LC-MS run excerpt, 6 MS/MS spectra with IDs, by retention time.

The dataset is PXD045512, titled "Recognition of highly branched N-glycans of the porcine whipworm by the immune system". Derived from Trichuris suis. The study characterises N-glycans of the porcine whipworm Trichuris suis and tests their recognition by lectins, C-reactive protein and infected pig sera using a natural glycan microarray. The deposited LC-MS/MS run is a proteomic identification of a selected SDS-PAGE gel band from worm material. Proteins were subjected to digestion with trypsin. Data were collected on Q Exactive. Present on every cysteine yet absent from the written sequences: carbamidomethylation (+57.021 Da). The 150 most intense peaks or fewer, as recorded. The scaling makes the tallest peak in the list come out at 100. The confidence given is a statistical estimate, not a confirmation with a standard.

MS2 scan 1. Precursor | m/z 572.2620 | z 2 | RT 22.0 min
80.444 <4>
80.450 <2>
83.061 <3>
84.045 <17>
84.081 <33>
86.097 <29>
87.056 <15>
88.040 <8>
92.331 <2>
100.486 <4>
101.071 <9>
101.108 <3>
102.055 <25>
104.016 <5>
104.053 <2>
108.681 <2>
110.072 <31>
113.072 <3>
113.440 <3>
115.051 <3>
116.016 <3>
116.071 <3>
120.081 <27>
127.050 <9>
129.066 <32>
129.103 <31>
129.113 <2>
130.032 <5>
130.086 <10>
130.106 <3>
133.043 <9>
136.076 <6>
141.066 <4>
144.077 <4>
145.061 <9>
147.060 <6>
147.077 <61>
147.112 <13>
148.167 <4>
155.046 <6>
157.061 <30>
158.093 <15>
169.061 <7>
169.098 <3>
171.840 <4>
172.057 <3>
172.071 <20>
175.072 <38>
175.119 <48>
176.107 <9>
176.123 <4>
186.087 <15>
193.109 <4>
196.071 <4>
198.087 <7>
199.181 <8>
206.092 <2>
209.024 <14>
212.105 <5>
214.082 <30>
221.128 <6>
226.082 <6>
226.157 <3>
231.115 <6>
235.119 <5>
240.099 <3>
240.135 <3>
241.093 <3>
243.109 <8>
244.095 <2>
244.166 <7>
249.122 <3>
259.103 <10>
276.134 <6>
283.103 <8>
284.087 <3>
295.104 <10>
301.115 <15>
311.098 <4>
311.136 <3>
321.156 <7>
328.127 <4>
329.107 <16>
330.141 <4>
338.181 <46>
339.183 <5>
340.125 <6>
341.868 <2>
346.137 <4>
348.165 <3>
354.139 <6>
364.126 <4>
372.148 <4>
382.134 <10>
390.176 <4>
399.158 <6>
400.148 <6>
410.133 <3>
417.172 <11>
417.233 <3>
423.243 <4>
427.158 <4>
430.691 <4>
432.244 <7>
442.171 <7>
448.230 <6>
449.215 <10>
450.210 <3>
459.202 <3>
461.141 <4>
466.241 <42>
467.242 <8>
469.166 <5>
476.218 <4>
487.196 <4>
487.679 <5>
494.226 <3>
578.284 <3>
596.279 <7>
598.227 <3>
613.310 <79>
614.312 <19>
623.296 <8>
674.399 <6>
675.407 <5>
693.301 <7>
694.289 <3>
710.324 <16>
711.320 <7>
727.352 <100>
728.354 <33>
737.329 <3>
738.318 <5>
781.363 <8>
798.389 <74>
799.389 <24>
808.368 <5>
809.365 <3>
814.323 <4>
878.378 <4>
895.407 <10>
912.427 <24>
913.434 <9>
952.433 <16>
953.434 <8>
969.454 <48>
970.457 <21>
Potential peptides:
1. SSGNANFQYR | 99%
Mods: none
Precursor error: -0.9 ppm
Bond coverage: 8 of 9
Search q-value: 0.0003
Peak assignments: 84.045 [imm(Q-17)]; 87.056 [imm(N)]; 101.071 [imm(Q)]; 120.081 [imm(F)]; 127.050 [int. SG-18]; 129.113 [imm(R)]; 136.076 [imm(Y)]; 144.077 [int. GN-28]; 145.061 [int. SG]; 147.077 [a2]; 157.061 [b2-18]; 158.093 [y1-17]; 172.071 [int. GN]; 175.072 [b2]; 175.119 [y1]; 176.123 [y1 M+1]; 186.087 [int. NA]; 214.082 [b3-18]; 241.093 [int. SGN-18]; 243.109 [int. GNA]; 259.103 [int. SGN]; 276.134 [int. FQ]; 321.156 [y2-17]; 328.127 [b4-18]; 329.107 [b4-17]; 330.141 [int. SGNA]; 338.181 [y2]; 339.183 [y2 M+1]; 346.137 [b4]; 390.176 [int. NFQ]; 399.158 [b5-18]; 400.148 [b5-17]; 417.172 [b5]; 448.230 [y3-18]; 449.215 [y3-17]; 466.241 [y3]; 467.242 [y3 M+1]; 596.279 [y4-17]; 613.310 [y4]; 614.312 [y4 M+1]; 710.324 [y5-17]; 727.352 [y5]; 728.354 [y5 M+1]; 781.363 [y6-17]; 798.389 [y6]; 799.389 [y6 M+1]; 895.407 [y7-17]; 912.427 [y7]; 913.434 [y7 M+1]; 952.433 [y8-17]; 953.434 [y8-17 M+1]; 969.454 [y8]; 970.457 [y8 M+1]

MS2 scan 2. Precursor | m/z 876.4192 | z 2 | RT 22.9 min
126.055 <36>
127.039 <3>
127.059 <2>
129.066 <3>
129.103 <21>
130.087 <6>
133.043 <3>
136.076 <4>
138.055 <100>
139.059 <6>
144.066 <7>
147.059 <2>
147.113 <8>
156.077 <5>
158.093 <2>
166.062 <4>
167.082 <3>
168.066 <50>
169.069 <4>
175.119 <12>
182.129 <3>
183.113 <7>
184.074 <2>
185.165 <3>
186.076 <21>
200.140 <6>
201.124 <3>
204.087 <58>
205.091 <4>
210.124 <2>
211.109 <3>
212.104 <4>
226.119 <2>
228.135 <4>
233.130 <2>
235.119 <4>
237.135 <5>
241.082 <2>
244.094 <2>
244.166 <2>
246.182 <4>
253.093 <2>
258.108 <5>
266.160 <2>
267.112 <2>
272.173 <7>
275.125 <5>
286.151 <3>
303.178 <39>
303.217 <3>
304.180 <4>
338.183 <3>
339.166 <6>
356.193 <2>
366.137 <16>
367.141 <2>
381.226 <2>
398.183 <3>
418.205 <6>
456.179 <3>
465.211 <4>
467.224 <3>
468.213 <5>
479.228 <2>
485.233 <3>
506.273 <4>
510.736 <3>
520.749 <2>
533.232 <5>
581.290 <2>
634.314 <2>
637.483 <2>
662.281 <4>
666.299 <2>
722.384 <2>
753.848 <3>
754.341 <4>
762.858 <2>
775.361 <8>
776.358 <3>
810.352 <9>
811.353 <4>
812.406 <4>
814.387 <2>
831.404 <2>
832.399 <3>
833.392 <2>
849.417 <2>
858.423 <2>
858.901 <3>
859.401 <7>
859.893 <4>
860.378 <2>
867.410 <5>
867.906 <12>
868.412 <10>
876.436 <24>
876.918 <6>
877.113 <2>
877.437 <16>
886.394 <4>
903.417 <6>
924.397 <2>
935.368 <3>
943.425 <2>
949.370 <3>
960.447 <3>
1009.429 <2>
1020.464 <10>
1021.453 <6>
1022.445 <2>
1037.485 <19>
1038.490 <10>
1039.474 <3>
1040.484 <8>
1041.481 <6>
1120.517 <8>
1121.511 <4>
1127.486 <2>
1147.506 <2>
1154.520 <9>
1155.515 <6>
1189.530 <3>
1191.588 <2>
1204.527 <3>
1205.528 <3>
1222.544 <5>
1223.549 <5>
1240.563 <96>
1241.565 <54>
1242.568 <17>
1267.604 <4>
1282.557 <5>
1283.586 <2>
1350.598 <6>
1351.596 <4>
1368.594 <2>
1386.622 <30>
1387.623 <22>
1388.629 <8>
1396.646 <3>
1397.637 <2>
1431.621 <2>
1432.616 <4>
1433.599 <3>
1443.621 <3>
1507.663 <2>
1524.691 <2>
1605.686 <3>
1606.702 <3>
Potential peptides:
1. QVQELNHQLEDDQR | 99%
Mods: none
Precursor error: +0.2 ppm
Bond coverage: 12 of 13
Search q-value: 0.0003
Peak assignments: 158.093 [y1-17]; 175.119 [y1]; 200.140 [a2]; 210.124 [b2-18]; 211.109 [b2-17]; 228.135 [b2]; 286.151 [y2-17]; 303.178 [y2]; 304.180 [y2 M+1]; 338.183 [b3-18]; 339.166 [b3-17]; 356.193 [b3]; 418.205 [y3]; 467.224 [b4-18]; 468.213 [b4-17]; 485.233 [b4]; 533.232 [y4]; 581.290 [b5-17]; 662.281 [y5]; 753.848 [y12-18^2]; 754.341 [y12-17^2]; 762.858 [y12^2]; 775.361 [y6]; 776.358 [y6 M+1]; 832.399 [b7-17]; 849.417 [b7]; 867.410 [prec-18^2]; 867.906 [prec-17^2]; 868.412 [prec-17^2 M+1]; 886.394 [y7-17]; 903.417 [y7]; 960.447 [b8-17]; 1040.484 [y8]; 1041.481 [y8 M+1]; 1154.520 [y9]; 1155.515 [y9 M+1]; 1267.604 [y10]; 1396.646 [y11]; 1397.637 [y11 M+1]

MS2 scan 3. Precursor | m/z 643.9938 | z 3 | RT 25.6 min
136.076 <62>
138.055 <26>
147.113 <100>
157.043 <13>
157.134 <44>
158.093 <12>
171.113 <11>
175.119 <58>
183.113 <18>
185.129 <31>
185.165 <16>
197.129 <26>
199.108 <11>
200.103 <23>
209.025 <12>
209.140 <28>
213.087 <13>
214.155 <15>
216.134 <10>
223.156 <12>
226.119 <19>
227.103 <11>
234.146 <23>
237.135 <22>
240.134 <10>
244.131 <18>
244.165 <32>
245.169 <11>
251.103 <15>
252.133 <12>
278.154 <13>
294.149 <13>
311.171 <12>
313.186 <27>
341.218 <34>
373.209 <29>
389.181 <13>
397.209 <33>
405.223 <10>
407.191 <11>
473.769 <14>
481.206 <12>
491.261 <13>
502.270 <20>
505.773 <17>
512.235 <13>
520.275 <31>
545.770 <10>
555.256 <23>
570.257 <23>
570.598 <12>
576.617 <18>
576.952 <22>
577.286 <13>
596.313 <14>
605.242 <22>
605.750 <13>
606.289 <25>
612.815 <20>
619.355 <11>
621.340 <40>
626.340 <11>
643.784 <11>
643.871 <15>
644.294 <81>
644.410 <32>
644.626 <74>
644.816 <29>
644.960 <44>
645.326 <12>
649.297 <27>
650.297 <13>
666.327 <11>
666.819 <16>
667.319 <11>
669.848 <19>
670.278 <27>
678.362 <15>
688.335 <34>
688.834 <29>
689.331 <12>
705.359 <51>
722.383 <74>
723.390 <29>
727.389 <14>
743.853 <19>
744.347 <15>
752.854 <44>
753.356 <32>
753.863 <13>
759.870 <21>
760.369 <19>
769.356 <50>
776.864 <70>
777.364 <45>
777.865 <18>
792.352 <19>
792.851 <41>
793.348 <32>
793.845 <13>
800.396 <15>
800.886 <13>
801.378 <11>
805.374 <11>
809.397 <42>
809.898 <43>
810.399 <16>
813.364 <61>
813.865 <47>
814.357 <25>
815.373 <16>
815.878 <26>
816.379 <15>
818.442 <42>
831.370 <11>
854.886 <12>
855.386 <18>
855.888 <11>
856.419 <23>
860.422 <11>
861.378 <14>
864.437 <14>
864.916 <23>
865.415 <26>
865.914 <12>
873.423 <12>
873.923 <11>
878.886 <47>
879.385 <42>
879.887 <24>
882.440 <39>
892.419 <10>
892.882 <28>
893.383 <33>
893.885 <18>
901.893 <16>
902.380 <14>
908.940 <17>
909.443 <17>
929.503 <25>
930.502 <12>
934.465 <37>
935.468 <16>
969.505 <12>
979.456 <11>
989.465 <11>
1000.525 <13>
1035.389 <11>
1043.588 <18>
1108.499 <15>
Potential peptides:
1. LAQLESSLARPDHDYSK | 99%
Mods: none
Precursor error: +0.2 ppm
Bond coverage: 11 of 16
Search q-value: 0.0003
Peak assignments: 136.076 [imm(Y)]; 147.113 [y1]; 157.134 [a2]; 185.129 [b2]; 199.108 [y3^2]; 216.134 [y2-18]; 234.146 [y2]; 313.186 [b3]; 397.209 [y3]; 512.235 [y4]; 649.297 [y5]; 650.297 [y5 M+1]; 688.335 [y12^2]; 688.834 [y12^2 M+1]; 689.331 [y12^2 M+2]; 743.853 [y13-18^2]; 752.854 [y13^2]; 753.356 [y13^2 M+1]; 753.863 [y13^2 M+2]; 800.396 [y14-18^2]; 800.886 [y14-17^2]; 809.397 [y14^2]; 809.898 [y14^2 M+1]; 810.399 [y14^2 M+2]; 861.378 [y7]; 864.916 [y15-17^2]; 865.415 [y15-17^2 M+1]; 865.914 [y15-17^2 M+2]; 873.423 [y15^2]; 873.923 [y15^2 M+1]; 908.940 [y16^2]; 909.443 [y16^2 M+1]
Likely co-fragmented peptide: YDKLVDNFM[+15.9949]K, charge 2, m/z 644.82; its peaks: 294.149 [y2]; 407.191 [b3]; 520.275 [b4]; 555.256 [y4]; 769.356 [y6]; 882.440 [y7]

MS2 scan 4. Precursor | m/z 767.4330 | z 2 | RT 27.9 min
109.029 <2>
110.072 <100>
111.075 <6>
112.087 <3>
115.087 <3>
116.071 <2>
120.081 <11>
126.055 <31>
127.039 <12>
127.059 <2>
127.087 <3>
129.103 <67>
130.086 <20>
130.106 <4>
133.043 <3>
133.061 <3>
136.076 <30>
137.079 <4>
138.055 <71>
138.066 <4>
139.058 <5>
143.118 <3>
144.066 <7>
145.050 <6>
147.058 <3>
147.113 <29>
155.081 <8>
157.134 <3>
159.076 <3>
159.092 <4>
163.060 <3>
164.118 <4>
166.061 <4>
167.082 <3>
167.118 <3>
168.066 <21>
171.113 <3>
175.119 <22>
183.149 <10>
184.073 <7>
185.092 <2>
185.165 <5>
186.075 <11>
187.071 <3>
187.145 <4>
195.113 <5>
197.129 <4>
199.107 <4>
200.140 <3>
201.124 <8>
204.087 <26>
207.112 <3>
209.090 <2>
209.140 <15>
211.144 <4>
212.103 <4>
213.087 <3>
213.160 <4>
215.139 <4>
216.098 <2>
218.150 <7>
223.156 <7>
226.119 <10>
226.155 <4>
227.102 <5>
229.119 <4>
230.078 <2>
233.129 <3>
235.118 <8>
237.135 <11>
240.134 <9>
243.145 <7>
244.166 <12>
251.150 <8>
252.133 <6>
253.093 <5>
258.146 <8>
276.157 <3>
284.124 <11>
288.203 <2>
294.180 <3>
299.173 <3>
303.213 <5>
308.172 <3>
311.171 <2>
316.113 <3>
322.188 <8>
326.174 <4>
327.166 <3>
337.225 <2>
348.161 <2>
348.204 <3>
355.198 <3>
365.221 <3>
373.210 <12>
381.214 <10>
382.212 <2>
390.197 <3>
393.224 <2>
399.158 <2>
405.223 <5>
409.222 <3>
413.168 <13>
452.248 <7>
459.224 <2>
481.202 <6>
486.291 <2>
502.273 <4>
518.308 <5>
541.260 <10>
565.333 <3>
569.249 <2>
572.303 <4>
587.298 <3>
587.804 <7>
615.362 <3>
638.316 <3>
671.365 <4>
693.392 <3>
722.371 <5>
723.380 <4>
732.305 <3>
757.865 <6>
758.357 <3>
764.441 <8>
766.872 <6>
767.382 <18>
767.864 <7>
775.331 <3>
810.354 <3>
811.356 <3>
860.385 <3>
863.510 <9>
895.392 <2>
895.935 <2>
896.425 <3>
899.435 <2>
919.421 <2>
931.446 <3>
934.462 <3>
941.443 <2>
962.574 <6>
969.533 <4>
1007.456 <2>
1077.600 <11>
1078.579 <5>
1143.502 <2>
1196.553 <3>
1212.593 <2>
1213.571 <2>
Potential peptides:
1. ITNKDVVAQIAYAK | 99%
Mods: none
Precursor error: -3.1 ppm
Bond coverage: 11 of 13
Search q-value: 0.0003
Peak assignments: 129.103 [y1-18]; 130.086 [y1-17]; 130.106 [y1-18 M+1]; 136.076 [imm(Y)]; 137.079 [imm(Y) M+1]; 147.113 [y1]; 187.145 [a2]; 197.129 [b2-18]; 200.140 [y2-18]; 201.124 [y2-17]; 215.139 [b2]; 218.150 [y2]; 311.171 [b3-18]; 381.214 [y3]; 452.248 [y4]; 565.333 [y5]; 572.303 [b5]; 671.365 [b6]; 693.392 [y6]; 764.441 [y7]; 863.510 [y8]; 962.574 [y9]; 969.533 [b9]; 1077.600 [y10]

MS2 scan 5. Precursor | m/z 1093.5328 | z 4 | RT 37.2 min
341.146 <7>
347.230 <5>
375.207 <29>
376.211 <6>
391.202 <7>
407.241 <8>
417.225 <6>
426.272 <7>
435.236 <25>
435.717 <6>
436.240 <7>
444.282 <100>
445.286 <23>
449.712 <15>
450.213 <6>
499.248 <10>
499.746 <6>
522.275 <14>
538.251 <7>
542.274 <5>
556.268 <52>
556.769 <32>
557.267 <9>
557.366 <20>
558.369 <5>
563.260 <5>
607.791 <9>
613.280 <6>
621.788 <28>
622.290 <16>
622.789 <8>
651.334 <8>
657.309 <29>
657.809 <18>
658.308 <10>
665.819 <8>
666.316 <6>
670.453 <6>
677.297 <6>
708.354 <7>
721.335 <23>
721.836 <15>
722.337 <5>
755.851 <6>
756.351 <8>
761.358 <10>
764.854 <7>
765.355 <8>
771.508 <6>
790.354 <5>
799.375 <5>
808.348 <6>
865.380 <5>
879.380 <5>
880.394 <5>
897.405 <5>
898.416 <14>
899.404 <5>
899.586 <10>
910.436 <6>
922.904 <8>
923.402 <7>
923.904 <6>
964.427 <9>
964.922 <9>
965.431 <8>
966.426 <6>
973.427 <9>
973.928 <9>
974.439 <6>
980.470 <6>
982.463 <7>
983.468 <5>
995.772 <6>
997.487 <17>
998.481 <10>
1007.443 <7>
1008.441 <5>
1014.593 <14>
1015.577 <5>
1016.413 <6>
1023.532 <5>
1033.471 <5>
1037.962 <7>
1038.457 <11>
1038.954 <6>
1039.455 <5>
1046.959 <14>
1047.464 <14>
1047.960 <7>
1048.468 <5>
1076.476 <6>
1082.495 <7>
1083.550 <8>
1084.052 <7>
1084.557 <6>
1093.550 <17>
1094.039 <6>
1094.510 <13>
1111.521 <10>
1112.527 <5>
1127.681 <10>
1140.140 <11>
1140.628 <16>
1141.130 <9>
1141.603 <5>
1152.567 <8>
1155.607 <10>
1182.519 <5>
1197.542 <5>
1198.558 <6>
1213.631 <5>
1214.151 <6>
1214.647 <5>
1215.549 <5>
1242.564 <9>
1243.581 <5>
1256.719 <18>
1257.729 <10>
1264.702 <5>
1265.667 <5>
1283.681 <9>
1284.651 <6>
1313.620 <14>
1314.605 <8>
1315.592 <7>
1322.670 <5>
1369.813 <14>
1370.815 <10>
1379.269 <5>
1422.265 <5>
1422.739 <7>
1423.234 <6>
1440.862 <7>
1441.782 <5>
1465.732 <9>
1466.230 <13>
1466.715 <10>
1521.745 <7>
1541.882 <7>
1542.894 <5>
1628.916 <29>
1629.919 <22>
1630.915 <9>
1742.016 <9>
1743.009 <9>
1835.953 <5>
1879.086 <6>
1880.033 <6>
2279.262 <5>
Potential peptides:
1. TPVHPNDHVNMAQSSNDTFPTAMHISTAIEIDQTLLPSLK | 90%
Mods: none
Precursor error: -6.6 ppm
Bond coverage: 26 of 39
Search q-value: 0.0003
Peak assignments: 347.230 [y3]; 407.241 [a4]; 417.225 [b4-18]; 426.272 [y4-18]; 435.236 [b4]; 436.240 [b4 M+1]; 444.282 [y4]; 445.286 [y4 M+1]; 449.712 [b8^2]; 450.213 [b8^2 M+1]; 499.248 [b9^2]; 499.746 [b9^2 M+1]; 556.268 [b10^2]; 556.769 [b10^2 M+1]; 557.267 [b10^2 M+2]; 557.366 [y5]; 558.369 [y5 M+1]; 563.260 [int. PNDHV]; 613.280 [b11-17^2]; 621.788 [b11^2]; 622.290 [b11^2 M+1]; 622.789 [b11^2 M+2]; 651.334 [int. PTAMHI]; 657.309 [b12^2]; 657.809 [b12^2 M+1]; 658.308 [b12^2 M+2]; 670.453 [y6]; 677.297 [int. PNDHVN]; 721.335 [b13^2]; 721.836 [b13^2 M+1]; 722.337 [b13^2 M+2]; 755.851 [b14-18^2]; 756.351 [b14-17^2]; 761.358 [b7]; 764.854 [b14^2]; 765.355 [b14^2 M+1]; 771.508 [y7]; 799.375 [b15-18^2]; 865.380 [b16^2]; 898.416 [b8]; 922.904 [b17^2]; 923.402 [b17^2 M+1]; 923.904 [b17^2 M+2]; 964.427 [b18-18^2]; 964.922 [b18-18^2 M+1]; 965.431 [b18-18^2 M+2]; 973.427 [b18^2]; 973.928 [b18^2 M+1]; 974.439 [b18^2 M+2]; 980.470 [b9-17]; 997.487 [b9]; 1014.593 [y9]; 1037.962 [b19-18^2]; 1038.457 [b19-17^2]; 1038.954 [b19-17^2 M+1]; 1039.455 [b19-17^2 M+2]; 1046.959 [b19^2]; 1047.464 [b19^2 M+1]; 1047.960 [b19^2 M+2]; 1048.468 [b19^2 M+3]; 1093.550 [prec^4]; 1111.521 [b10]; 1112.527 [b10 M+1]; 1127.681 [y10]; 1140.140 [y21^2]; 1242.564 [b11]; 1256.719 [y11]; 1257.729 [y11 M+1]; 1313.620 [b12]; 1315.592 [b24^2]; 1369.813 [y12]; 1370.815 [y12 M+1]; 1465.732 [y27^2]; 1466.230 [y27^2 M+1]; 1541.882 [y14]; 1542.894 [y14 M+1]; 1628.916 [y15]; 1629.919 [y15 M+1]; 1630.915 [y15 M+2]; 1742.016 [y16]; 1743.009 [y16 M+1]; 1879.086 [y17]; 2279.262 [y21]

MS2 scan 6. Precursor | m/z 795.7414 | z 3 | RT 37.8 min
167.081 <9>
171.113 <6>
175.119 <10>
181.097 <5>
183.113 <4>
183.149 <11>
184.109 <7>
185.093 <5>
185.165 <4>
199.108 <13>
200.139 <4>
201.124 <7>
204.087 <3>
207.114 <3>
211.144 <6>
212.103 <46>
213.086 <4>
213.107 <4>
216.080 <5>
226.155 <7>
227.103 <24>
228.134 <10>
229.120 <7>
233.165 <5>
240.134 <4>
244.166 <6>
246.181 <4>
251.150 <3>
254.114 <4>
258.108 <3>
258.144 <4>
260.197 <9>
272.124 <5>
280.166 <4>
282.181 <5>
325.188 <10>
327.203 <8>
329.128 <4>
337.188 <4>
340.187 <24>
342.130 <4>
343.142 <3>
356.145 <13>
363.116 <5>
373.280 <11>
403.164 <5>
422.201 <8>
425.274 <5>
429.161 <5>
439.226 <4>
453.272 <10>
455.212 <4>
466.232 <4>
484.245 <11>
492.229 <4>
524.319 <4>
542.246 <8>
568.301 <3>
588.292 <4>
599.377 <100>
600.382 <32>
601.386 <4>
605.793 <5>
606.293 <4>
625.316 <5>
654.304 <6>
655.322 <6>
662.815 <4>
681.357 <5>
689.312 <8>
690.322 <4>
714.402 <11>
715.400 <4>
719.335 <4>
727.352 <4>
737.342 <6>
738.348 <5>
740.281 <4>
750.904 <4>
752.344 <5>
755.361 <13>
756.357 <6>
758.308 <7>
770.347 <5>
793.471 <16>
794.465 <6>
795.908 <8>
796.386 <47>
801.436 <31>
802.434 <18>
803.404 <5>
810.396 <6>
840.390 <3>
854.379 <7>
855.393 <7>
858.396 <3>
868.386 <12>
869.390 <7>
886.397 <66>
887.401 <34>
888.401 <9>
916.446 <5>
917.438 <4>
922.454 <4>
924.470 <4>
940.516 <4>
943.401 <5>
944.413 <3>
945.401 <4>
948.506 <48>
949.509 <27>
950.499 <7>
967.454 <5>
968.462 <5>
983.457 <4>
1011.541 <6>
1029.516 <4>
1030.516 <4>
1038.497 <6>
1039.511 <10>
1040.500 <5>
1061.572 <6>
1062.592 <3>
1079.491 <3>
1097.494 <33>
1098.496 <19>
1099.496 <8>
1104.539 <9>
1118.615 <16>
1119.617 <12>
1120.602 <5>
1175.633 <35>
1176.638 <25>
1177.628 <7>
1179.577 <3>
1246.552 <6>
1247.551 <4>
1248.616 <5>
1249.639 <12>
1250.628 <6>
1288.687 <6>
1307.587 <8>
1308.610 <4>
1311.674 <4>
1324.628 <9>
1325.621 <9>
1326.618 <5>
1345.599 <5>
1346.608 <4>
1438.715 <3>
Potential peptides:
1. KPEEPSSMPNLGGLFSDPELLK | 99%
Mods: none
Precursor error: +3.8 ppm
Bond coverage: 15 of 21
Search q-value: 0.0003
Peak assignments: 167.081 [int. PS-18]; 171.113 [int. LG]; 184.109 [int. PN-28]; 185.093 [int. PS]; 199.108 [int. PE-28]; 200.139 [int. NL-28]; 212.103 [int. PN]; 213.086 [int. DP]; 213.107 [int. PN M+1]; 226.155 [b2]; 227.103 [int. PE]; 228.134 [int. NL]; 254.114 [int. PSS-18]; 260.197 [y2]; 272.124 [int. PSS]; 325.188 [int. PNL]; 327.203 [a3]; 337.188 [b3-18]; 340.187 [int. PEL]; 342.130 [int. DPE]; 343.142 [int. MPN]; 356.145 [int. PEE]; 373.280 [y3]; 403.164 [int. PSSM]; 429.161 [int. SDPE]; 453.272 [int. PELL]; 455.212 [int. DPEL]; 466.232 [b4-18]; 484.245 [b4]; 492.229 [b9^2]; 599.377 [y5]; 600.382 [y5 M+1]; 601.386 [y5 M+2]; 605.793 [b11^2]; 606.293 [b11^2 M+1]; 654.304 [b13-17^2]; 662.815 [b13^2]; 714.402 [y6]; 715.400 [y6 M+1]; 737.342 [b7-18]; 738.348 [b7-18 M+1]; 755.361 [b7]; 756.357 [b7 M+1]; 801.436 [y7]; 802.434 [y7 M+1]; 868.386 [b8-18]; 869.390 [b8-18 M+1]; 886.397 [b8]; 887.401 [b8 M+1]; 888.401 [b8 M+2]; 948.506 [y8]; 949.509 [y8 M+1]; 983.457 [b9]; 1079.491 [b10-18]; 1097.494 [b10]; 1098.496 [b10 M+1]; 1099.496 [b10 M+2]; 1118.615 [y10]; 1119.617 [y10 M+1]; 1175.633 [y11]; 1176.638 [y11 M+1]; 1307.587 [b13-17]; 1324.628 [b13]; 1325.621 [b13 M+1]; 1326.618 [b13 M+2]